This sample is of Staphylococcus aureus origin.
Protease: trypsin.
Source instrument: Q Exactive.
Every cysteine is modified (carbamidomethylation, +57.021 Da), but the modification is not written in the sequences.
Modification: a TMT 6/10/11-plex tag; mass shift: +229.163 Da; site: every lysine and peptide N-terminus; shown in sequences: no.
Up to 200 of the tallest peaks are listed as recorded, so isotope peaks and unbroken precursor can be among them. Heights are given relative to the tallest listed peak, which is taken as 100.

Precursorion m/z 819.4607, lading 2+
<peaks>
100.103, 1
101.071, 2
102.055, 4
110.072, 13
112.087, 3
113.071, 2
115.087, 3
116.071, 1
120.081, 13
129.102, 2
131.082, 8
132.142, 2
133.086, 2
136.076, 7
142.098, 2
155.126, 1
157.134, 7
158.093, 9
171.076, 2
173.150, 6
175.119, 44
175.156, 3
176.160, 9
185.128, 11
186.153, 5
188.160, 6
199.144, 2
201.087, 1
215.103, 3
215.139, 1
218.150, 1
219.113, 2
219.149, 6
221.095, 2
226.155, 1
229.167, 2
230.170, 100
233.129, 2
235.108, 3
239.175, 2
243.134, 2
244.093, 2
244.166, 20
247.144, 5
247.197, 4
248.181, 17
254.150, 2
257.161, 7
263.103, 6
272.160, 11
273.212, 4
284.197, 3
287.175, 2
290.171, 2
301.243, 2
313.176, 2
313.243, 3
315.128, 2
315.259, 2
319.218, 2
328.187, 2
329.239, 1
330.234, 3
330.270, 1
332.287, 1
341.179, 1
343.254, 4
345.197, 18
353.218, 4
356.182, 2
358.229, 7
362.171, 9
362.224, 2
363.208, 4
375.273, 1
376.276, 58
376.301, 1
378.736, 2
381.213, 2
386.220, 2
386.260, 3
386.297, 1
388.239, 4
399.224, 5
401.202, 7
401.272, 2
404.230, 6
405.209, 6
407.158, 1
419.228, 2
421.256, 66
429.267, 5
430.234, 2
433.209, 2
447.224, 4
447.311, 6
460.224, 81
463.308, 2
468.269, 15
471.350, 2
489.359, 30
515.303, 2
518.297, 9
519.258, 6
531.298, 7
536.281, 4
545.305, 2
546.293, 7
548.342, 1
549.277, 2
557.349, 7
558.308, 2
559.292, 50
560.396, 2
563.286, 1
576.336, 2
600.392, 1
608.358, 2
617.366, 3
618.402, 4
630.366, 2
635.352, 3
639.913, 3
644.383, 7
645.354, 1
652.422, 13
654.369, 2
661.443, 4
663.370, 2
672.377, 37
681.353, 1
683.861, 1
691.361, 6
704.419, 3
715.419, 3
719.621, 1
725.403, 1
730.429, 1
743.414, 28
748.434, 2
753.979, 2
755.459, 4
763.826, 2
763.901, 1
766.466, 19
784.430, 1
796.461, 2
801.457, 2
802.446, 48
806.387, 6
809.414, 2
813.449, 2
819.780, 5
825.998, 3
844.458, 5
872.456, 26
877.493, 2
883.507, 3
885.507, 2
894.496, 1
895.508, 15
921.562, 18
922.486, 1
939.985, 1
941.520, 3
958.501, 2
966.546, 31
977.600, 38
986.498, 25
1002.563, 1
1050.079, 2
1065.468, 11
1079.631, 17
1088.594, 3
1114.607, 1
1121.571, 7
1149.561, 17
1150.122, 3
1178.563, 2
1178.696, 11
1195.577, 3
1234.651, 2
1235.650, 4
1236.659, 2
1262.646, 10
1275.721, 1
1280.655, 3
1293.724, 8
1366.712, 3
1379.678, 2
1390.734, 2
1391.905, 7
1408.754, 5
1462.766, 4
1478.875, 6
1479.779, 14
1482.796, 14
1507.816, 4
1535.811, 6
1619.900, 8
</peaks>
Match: DDVIAENYLK
Conf.: high, 99%
Calculated monoisotopic mass: 1636.9078 Da
Error: -0.6 ppm
Cleavages seen: 9 of 9
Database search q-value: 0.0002
Measured neutral mass: 1636.907 Da
Marked peaks: {"102.055": "immonium E", "136.076": "immonium Y", "230.170": "whole tag", "284.197": "internal-VIA", "315.128": "internal-AEN", "328.187": "internal-DVI", "345.197": "b1", "376.276": "y1", "399.224": "internal-DVIA", "407.158": "internal-ENY", "460.224": "b2", "471.350": "y2-H2O", "489.359": "y2", "531.298": "a3", "559.292": "b3", "644.383": "a4", "652.422": "y3", "654.369": "b4-H2O", "672.377": "b4", "715.419": "a5", "725.403": "b5-H2O", "743.414": "b5", "766.466": "y4", "844.458": "a6", "872.456": "b6", "877.493": "y5-H2O", "895.508": "y5", "958.501": "a7", "966.546": "y6", "986.498": "b7", "1079.631": "y7", "1121.571": "a8", "1149.561": "b8", "1178.696": "y8", "1234.651": "a9", "1262.646": "b9", "1275.721": "y9-H2O", "1293.724": "y9"}